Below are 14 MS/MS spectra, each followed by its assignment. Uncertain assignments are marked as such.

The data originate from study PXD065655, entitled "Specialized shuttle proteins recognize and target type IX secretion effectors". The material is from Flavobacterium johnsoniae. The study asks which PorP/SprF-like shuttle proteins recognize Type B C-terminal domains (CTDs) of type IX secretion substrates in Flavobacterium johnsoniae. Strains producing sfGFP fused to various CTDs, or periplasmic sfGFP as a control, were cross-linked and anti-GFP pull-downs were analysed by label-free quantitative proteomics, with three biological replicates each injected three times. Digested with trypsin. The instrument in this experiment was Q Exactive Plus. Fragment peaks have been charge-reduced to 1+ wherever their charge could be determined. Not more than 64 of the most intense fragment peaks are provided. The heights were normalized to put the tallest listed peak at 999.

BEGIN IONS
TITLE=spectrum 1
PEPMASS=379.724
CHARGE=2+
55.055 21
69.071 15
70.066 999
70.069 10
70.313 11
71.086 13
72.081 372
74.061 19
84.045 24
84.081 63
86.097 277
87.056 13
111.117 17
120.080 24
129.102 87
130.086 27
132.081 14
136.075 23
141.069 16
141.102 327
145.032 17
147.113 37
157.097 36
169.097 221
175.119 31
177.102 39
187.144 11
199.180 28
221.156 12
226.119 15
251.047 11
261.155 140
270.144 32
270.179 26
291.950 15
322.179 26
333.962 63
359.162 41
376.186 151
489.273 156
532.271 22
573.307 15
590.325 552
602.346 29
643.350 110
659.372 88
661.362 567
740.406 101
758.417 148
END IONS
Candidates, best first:
1. VGLIN[Deamidated]NK [highly likely, 95%]
Peak annotations:
| m/z | ion |
|---|---|
| 72.08 | immonium V |
| 84.08 | immonium K-17 |
| 86.10 | immonium L/I |
| 87.06 | immonium N |
| 129.10 | a2 |
| 130.09 | y1-17 |
| 147.11 | y1 |
| 157.10 | b2 |
| 261.16 | y2 |
| 270.18 | b3 |
| 359.16 | y3-17 |
| 376.19 | y3 |
| 489.27 | y4 |
| 602.35 | y5 |
| 659.37 | y6 |

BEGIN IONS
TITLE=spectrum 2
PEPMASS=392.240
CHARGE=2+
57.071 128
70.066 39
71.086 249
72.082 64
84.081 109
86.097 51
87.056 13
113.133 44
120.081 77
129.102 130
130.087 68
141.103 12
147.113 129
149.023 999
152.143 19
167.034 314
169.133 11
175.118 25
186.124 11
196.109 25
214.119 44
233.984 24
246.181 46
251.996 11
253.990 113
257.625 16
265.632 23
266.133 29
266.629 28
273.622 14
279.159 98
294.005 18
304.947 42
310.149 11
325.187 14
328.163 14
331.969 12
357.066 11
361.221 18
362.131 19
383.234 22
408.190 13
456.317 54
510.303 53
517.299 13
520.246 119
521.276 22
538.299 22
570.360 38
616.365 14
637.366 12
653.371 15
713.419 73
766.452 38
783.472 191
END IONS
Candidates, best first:
1. [Formyl]-GKNPIVK [highly likely, 85%]
Peak annotations:
| m/z | ion |
|---|---|
| 70.07 | immonium P |
| 72.08 | immonium V |
| 84.08 | immonium K-17 |
| 86.10 | immonium L/I |
| 87.06 | immonium N |
| 129.10 | y1-18 |
| 130.09 | y1-17 |
| 147.11 | y1 |
| 186.12 | a2 |
| 196.11 | b2-18 |
| 214.12 | b2 |
| 246.18 | y2 |
| 310.15 | b3-18 |
| 328.16 | b3 |
| 383.23 | precursor-18^2+ |
| 408.19 | b4-17 |
| 456.32 | y4 |
| 510.30 | a5 |
| 521.28 | b5-17 |
| 538.30 | b5 |
| 570.36 | y5 |
| 637.37 | b6 |
| 783.47 | precursor |

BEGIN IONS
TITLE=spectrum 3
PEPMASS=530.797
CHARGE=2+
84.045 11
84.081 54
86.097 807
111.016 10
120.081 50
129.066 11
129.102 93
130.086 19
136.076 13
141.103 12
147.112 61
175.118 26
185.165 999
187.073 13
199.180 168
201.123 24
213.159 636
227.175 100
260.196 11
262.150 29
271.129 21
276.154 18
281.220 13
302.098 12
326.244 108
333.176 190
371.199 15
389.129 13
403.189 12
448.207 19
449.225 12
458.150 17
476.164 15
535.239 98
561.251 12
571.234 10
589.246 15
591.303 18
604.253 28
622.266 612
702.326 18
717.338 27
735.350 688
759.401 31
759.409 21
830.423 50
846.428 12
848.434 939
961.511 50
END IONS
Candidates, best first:
1. VIILSSN[Deamidated]GEK [almost certain, 99%]
Peak annotations:
| m/z | ion |
|---|---|
| 84.05 | immonium E-18 |
| 84.08 | immonium K-17 |
| 86.10 | immonium L/I |
| 129.10 | y1-18 |
| 130.09 | y1-17 |
| 147.11 | y1 |
| 185.17 | a2 |
| 187.07 | int(GE) |
| 199.18 | int(II-28) |
| 201.12 | int(LS) |
| 213.16 | b2 |
| 227.18 | int(II) |
| 276.15 | y2 |
| 302.10 | int(N[Deamidated]GE) |
| 326.24 | b3 |
| 333.18 | y3 |
| 389.13 | int(SN[Deamidated]GE) |
| 448.21 | y4 |
| 535.24 | y5 |
| 604.25 | y6-18 |
| 622.27 | y6 |
| 717.34 | y7-18 |
| 735.35 | y7 |
| 830.42 | y8-18 |
| 848.43 | y8 |
| 961.51 | y9 |

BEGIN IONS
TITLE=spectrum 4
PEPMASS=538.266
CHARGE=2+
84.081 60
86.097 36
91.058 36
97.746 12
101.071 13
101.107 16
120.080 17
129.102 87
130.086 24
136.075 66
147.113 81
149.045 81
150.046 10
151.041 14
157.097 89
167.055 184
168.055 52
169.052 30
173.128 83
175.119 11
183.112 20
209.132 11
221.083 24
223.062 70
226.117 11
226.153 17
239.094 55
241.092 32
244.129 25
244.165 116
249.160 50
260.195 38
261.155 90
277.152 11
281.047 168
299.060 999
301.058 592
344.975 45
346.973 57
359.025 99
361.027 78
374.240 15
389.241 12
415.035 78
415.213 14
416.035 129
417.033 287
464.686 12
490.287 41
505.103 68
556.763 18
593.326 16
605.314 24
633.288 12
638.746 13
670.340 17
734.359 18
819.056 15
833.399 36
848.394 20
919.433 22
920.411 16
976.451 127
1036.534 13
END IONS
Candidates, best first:
1. VGANEN[Deamidated]TEIK [highly likely, 90%]
Peak annotations:
| m/z | ion |
|---|---|
| 84.08 | immonium K-17 |
| 86.10 | immonium L/I |
| 101.11 | immonium K |
| 129.10 | a2 |
| 130.09 | y1-17 |
| 147.11 | y1 |
| 157.10 | b2 |
| 260.20 | y2 |
| 389.24 | y3 |
| 490.29 | y4 |
| 605.31 | y5 |
| 734.36 | y6 |
| 848.39 | y7 |
| 919.43 | y8 |
| 976.45 | y9 |

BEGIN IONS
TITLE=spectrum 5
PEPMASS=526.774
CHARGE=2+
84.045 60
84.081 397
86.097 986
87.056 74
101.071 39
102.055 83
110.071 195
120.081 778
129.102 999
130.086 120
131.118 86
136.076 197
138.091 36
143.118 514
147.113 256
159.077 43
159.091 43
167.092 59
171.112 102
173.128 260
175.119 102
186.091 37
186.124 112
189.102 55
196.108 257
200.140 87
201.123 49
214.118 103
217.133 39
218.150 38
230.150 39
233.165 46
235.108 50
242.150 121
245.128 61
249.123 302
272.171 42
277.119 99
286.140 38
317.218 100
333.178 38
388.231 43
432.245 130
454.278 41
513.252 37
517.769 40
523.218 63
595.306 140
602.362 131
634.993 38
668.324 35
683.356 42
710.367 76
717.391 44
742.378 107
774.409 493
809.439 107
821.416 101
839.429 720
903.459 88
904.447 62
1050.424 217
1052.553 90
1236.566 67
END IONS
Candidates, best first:
1. [Formyl]-KGPYFDAVK [less likely, 30%]
2. K[Formyl]PGYFDAVK [less likely, 5%]
Peak annotations for the first candidate:
| m/z | ion |
|---|---|
| 84.08 | immonium K-17 |
| 120.08 | immonium F |
| 129.10 | a1 |
| 130.09 | y1-17 |
| 136.08 | immonium Y |
| 147.11 | y1 |
| 186.12 | a2 |
| 196.11 | b2-18 |
| 214.12 | b2 |
| 286.14 | int(DAV) |
| 317.22 | y3 |
| 432.25 | y4 |
| 517.77 | precursor-18^2+ |
| 523.22 | int(PYFD) |
| 742.38 | y6 |
| 821.42 | y7-18 |
| 839.43 | y7 |

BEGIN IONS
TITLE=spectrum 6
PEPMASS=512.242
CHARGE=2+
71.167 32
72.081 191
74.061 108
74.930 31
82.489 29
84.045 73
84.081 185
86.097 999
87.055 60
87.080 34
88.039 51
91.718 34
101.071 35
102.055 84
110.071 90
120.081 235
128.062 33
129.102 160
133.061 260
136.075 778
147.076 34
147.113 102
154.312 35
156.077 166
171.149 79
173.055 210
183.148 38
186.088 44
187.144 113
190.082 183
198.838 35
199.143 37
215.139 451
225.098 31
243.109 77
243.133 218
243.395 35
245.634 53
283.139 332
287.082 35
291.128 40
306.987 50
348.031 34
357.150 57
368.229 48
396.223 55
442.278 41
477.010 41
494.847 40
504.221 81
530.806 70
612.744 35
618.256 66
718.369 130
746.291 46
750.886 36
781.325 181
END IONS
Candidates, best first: no reliable match

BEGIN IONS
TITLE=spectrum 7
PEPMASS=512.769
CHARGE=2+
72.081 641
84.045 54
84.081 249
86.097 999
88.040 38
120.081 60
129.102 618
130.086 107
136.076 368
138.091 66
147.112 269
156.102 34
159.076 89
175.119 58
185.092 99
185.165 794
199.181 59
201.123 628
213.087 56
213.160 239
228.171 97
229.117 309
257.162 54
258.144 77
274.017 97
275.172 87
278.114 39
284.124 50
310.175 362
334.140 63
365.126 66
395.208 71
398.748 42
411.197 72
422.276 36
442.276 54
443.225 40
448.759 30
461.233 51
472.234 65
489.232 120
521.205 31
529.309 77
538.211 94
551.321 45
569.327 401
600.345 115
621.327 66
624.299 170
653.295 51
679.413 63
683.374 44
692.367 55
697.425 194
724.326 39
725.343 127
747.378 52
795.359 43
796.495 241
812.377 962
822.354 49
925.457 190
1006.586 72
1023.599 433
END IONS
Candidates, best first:
1. VLSTYE[Carbamidomethyl]QK [more likely than not, 75%]
Peak annotations:
| m/z | ion |
|---|---|
| 72.08 | immonium V |
| 84.05 | immonium Q-17 |
| 84.08 | immonium K-17 |
| 86.10 | immonium L/I |
| 129.10 | y1-18 |
| 130.09 | y1-17 |
| 136.08 | immonium Y |
| 147.11 | y1 |
| 185.17 | a2 |
| 201.12 | int(LS) |
| 213.16 | b2 |
| 257.16 | y2-18 |
| 258.14 | y2-17 |
| 275.17 | y2 |
| 443.23 | y3-18 |
| 461.23 | y3 |
| 538.21 | int(STYE[Carbamidomethyl]) |
| 624.30 | y4 |
| 725.34 | y5 |
| 795.36 | y6-17 |
| 812.38 | y6 |
| 925.46 | y7 |

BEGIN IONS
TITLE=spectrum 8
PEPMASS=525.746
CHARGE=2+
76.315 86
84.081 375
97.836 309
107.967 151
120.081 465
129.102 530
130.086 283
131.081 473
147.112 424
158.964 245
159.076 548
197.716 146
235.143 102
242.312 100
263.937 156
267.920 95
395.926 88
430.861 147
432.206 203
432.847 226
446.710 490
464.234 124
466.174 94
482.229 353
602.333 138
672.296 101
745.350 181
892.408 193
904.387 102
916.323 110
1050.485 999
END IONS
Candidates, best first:
1. SAFSH[Carbamidomethyl]STEK [more likely than not, 70%]
Peak annotations:
| m/z | ion |
|---|---|
| 84.08 | immonium K-17 |
| 120.08 | immonium F |
| 129.10 | y1-18 |
| 130.09 | y1-17 |
| 131.08 | a2 |
| 147.11 | y1 |
| 159.08 | b2 |
| 446.71 | y7^2+ |
| 464.23 | y4 |
| 482.23 | y8^2+ |
| 745.35 | y6 |
| 892.41 | y7 |
| 904.39 | b8 |
| 1050.49 | precursor |

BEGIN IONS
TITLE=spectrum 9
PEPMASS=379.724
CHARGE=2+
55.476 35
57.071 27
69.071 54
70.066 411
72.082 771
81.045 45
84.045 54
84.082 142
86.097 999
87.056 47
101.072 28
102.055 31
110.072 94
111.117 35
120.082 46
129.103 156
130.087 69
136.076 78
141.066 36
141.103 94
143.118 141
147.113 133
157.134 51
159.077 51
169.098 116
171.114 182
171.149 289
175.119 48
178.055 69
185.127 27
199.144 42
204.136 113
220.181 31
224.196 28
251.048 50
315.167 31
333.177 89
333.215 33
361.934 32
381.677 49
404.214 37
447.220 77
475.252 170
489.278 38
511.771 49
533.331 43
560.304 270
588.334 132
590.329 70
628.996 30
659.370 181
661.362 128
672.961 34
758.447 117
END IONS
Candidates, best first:
1. VAIAAE[Carbamidomethyl]K [more likely than not, 75%]
Peak annotations:
| m/z | ion |
|---|---|
| 72.08 | immonium V |
| 84.08 | immonium K-17 |
| 86.10 | immonium L/I |
| 129.10 | y1-18 |
| 130.09 | y1-17 |
| 143.12 | a2 |
| 147.11 | y1 |
| 157.13 | int(AI-28) |
| 171.11 | b2 |
| 185.13 | int(AI) |
| 315.17 | y2-18 |
| 333.18 | y2 |
| 404.21 | y3 |
| 475.25 | y4 |
| 588.33 | y5 |
| 659.37 | y6 |

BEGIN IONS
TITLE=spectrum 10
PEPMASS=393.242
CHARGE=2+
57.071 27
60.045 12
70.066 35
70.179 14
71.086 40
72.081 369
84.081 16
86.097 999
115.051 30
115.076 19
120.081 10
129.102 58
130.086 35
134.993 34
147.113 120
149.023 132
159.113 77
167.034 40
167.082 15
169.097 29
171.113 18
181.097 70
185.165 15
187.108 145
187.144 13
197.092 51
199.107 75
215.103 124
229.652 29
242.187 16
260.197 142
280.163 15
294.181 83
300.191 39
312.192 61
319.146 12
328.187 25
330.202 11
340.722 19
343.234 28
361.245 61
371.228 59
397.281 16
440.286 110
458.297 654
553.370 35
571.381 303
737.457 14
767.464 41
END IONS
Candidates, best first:
1. [Formyl]-SVLPTIK [more likely than not, 65%]
2. S[Formyl]VLPTIK [less likely, 25%]
The peaks do not settle the modification site.
Peak annotations for the first candidate:
| m/z | ion |
|---|---|
| 60.05 | immonium S |
| 70.07 | immonium P |
| 72.08 | immonium V |
| 84.08 | immonium K-17 |
| 86.10 | immonium L/I |
| 129.10 | y1-18 |
| 130.09 | y1-17 |
| 147.11 | y1 |
| 171.11 | int(PT-28) |
| 181.10 | int(PT-18) |
| 187.11 | a2 |
| 197.09 | b2-18 |
| 199.11 | int(PT) |
| 215.10 | b2 |
| 229.65 | y4^2+ |
| 242.19 | y2-18 |
| 260.20 | y2 |
| 294.18 | int(LPT-18) |
| 300.19 | a3 |
| 312.19 | int(LPT) |
| 328.19 | b3 |
| 343.23 | y3-18 |
| 361.25 | y3 |
| 440.29 | y4-18 |
| 458.30 | y4 |
| 553.37 | y5-18 |
| 571.38 | y5 |

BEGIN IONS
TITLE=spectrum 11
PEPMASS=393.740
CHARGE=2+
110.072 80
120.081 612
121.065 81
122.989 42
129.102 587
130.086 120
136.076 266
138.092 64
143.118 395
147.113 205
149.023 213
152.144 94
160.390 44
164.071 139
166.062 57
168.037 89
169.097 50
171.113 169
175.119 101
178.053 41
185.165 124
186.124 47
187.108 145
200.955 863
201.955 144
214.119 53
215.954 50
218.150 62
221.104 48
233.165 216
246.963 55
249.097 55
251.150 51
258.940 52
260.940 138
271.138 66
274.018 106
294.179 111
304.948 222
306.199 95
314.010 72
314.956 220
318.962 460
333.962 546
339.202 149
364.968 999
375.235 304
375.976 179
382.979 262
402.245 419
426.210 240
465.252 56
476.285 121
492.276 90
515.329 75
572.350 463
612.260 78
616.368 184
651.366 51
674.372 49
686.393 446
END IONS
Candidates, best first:
1. VNGILNR isolated at M+1 [more likely than not, 70%]
Peak annotations:
| m/z | ion |
|---|---|
| 175.12 | y1 |
| 186.12 | a2 |
| 214.12 | b2 |
| 271.14 | b3 |
| 402.25 | y3 |
| 515.33 | y4 |
| 572.35 | y5 |
| 686.39 | y6 |

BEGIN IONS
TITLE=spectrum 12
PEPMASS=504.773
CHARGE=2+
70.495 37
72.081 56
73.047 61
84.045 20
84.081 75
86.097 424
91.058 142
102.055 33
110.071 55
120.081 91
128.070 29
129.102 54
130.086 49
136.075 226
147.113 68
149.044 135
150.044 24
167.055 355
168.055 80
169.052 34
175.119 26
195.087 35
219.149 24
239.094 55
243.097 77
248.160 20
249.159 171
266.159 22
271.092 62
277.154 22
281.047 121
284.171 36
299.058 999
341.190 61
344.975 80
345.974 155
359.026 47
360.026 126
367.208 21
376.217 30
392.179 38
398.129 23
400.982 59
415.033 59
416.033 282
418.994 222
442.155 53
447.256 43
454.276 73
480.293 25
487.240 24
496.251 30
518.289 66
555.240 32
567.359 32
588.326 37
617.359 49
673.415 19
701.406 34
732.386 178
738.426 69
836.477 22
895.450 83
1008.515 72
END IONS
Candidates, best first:
1. IYDVAAGTAK [highly likely, 95%]
Peak annotations:
| m/z | ion |
|---|---|
| 72.08 | immonium V |
| 84.08 | immonium K-17 |
| 86.10 | immonium L/I |
| 129.10 | y1-18 |
| 130.09 | y1-17 |
| 136.08 | immonium Y |
| 147.11 | y1 |
| 249.16 | a2 |
| 277.15 | b2 |
| 376.22 | y4 |
| 392.18 | b3 |
| 447.26 | y5 |
| 496.25 | precursor-17^2+ |
| 518.29 | y6 |
| 617.36 | y7 |
| 732.39 | y8 |
| 895.45 | y9 |

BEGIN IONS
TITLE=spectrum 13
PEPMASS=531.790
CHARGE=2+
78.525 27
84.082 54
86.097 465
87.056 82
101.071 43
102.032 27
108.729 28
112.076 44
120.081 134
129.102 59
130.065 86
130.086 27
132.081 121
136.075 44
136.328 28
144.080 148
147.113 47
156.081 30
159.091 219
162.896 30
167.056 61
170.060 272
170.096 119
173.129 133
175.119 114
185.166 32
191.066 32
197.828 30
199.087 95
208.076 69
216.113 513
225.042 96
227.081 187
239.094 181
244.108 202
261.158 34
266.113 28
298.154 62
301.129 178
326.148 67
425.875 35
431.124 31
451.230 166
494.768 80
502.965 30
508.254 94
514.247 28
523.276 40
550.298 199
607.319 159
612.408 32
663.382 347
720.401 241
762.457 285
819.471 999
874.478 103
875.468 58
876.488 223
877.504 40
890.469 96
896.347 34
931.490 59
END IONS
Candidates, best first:
1. WGVLVFE[Carbamidomethyl]R [about even, 55%]
2. [Carbamidomethyl]-WGVLVFER [less likely, 10%]
The peaks do not settle the modification site.
Peak annotations for the first candidate:
| m/z | ion |
|---|---|
| 86.10 | immonium L/I |
| 120.08 | immonium F |
| 159.09 | immonium W |
| 175.12 | y1 |
| 216.11 | a2 |
| 244.11 | b2 |
| 508.25 | y3 |
| 523.28 | precursor-17^2+ |
| 607.32 | y4 |
| 720.40 | y5 |
| 819.47 | y6 |
| 876.49 | y7 |

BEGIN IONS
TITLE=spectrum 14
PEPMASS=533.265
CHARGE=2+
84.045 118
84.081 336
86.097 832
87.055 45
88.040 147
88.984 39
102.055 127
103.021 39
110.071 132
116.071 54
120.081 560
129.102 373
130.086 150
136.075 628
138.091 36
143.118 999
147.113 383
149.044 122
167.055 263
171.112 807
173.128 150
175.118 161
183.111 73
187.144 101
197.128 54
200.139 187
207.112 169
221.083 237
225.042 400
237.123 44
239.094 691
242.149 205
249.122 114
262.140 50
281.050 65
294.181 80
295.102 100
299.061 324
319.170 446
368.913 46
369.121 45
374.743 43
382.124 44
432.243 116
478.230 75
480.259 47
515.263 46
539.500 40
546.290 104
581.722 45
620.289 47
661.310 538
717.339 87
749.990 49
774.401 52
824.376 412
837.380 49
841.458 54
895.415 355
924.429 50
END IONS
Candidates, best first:
1. GLAYN[Deamidated]NIGDK [more likely than not, 80%]
2. GLAYNN[Deamidated]IGDK [less likely, 20%]
The peaks do not settle the modification site.
Peak annotations for the first candidate:
| m/z | ion |
|---|---|
| 84.08 | immonium K-17 |
| 86.10 | immonium L/I |
| 87.06 | immonium N |
| 88.04 | immonium D |
| 129.10 | y1-18 |
| 130.09 | y1-17 |
| 136.08 | immonium Y |
| 143.12 | a2 |
| 147.11 | y1 |
| 171.11 | b2 |
| 242.15 | b3 |
| 262.14 | y2 |
| 432.24 | y4 |
| 546.29 | y5 |
| 661.31 | y6 |
| 824.38 | y7 |
| 895.42 | y8 |